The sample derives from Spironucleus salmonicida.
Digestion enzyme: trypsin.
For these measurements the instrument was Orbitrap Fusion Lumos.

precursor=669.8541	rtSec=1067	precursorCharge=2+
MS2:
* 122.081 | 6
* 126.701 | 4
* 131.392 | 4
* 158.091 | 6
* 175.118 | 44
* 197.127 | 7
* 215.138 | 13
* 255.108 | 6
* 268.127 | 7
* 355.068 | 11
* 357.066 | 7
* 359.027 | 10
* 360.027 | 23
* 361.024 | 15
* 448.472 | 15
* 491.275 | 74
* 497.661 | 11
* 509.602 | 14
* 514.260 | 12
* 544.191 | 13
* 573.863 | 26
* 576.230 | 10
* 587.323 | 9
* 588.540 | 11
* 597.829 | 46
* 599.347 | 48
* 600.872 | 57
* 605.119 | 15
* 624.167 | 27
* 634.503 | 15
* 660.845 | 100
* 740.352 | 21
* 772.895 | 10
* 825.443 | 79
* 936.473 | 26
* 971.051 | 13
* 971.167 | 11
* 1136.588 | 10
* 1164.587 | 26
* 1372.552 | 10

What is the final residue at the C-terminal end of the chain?
R, arginine.

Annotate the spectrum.
175.118 (y1 +R) | 599.347 (y5) | 825.443 (y7 +PE) | 491.275 (y8++ +R) | 514.260 (b4) | 740.352 (b6 +PE) | 936.473 (b8 +PV) | 1164.587 (b10 +VE) | 158.091 (y1-NH3) | 215.138 (a2) | 1136.588 (a10) | 660.845 (p-H2O++) | 197.127 (int(PV))

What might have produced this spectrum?
EIDRPEPVVER (high)

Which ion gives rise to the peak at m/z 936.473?
m/z 936.473 is identified as b8, representing the first 8 residues (EIDRPEPV), charge 1+.

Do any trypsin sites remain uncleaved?
There are none.